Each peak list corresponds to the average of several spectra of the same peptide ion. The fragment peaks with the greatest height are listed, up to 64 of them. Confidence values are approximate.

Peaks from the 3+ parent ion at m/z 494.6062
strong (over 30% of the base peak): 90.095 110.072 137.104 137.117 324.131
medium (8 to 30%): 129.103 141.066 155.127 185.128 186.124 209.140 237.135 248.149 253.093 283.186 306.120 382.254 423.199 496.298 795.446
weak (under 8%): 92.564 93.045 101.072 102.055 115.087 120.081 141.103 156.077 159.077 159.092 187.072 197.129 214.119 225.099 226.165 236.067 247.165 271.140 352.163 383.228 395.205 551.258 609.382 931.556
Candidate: ADHVQK[+8.0142]GEINVGAK[+8.0142]
Confidence in the match: 99%
Modifications: a heavy SILAC label on K6 and a heavy SILAC label on K14; Molecular formula: C50[13C]12H104N16[15N]4O21; Explained intensity: 65%; From protein: Phosphoribosylformylglycinamidine synthase (purL, P15254); Protein's organism: Escherichia coli; Stretches of unproven order: A1-D2, G7-E8
Fragment annotation: 155.127 y1 +K[+8.0142], 226.165 y2 +A, 283.186 y3 +G, 382.254 y4 +V, 496.298 y5 +N, 609.382 y6 +I, 795.446 y8 +GE, 931.556 y9 +K[+8.0142], 187.072 b2 +AD, 324.131 b3 +H, 423.199 b4 +V, 551.258 b5 +Q, 137.117 y1-H2O, 209.140 y2-NH3, 306.120 b3-H2O, 159.077 a2, 395.205 a4, 186.124 int(NV-CO), 214.119 int(NV), 225.099 int(DH-CO), 237.135 int(HV), 253.093 int(DH), 271.140 int(NVG), 352.163 int(DHV), 101.072 imm. Q, 102.055 imm. E, 110.072 imm. H

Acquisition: Sample source (organism): Escherichia coli. Fragmentation by HCD.